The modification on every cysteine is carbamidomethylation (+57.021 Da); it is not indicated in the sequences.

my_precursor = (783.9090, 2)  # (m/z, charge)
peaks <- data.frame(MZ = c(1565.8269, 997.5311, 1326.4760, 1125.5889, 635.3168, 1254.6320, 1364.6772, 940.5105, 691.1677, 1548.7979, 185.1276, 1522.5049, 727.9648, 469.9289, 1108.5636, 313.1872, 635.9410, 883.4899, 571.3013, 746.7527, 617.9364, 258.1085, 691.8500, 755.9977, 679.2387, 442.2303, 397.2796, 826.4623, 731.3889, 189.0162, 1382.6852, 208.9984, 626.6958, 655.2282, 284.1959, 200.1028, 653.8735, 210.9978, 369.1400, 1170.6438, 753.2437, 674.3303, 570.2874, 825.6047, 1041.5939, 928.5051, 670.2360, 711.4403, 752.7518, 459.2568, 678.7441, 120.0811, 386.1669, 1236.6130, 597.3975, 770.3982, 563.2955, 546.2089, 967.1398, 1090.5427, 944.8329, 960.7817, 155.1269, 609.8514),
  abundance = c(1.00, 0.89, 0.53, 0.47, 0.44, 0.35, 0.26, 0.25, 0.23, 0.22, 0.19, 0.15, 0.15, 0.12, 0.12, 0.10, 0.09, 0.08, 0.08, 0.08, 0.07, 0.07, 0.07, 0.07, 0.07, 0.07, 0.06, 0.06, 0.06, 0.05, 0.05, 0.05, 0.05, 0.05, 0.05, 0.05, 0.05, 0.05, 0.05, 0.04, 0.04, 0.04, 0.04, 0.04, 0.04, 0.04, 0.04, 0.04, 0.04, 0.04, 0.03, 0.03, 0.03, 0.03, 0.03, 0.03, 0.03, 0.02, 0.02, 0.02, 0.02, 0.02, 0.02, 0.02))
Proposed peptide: LAQEQGGGDNSLLVR(+10.01)
How sure: 0.99
Calculated monoisotopic mass: 1565.8037 Da | Matched intensity: 44% | Cleavages seen: 12 of 14 | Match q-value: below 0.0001 | Precursor neutral mass: 1565.803 Da | Stretches of unproven order: L1-A2, S11-L12
Marked peaks: 997.5311 y_10, 1125.5889 y_11, 1254.6320 y_12, 1364.6772 b_14-H2O, 940.5105 y_9, 185.1276 b_2, 1108.5636 y_11-NH3, 313.1872 b_3, 883.4899 y_8, 258.1085 internal-QE, 691.8500 y_13²⁺, 442.2303 b_4, 397.2796 y_3, 826.4623 y_7, 1382.6852 b_14, 284.1959 y_2, 200.1028 internal-AQ, 570.2874 b_5, 711.4403 y_6, 386.1669 internal-QEQ, 1236.6130 y_12-H2O, 597.3975 y_5, 563.2955 y_11²⁺

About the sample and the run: The sample originates from Homo sapiens. Recorded for this sample: strain: Jurkat T cells with heavy-labelled Raji B cells; material: PD-1-OST affinity-purified complexes from cell lysate; extract: Strep-Tactin affinity purification. The peptides come from proteins digested with trypsin. Which instrument? Orbitrap Fusion Lumos. Processing: isotope clusters collapsed and converted to charge 1; other peaks left as measured.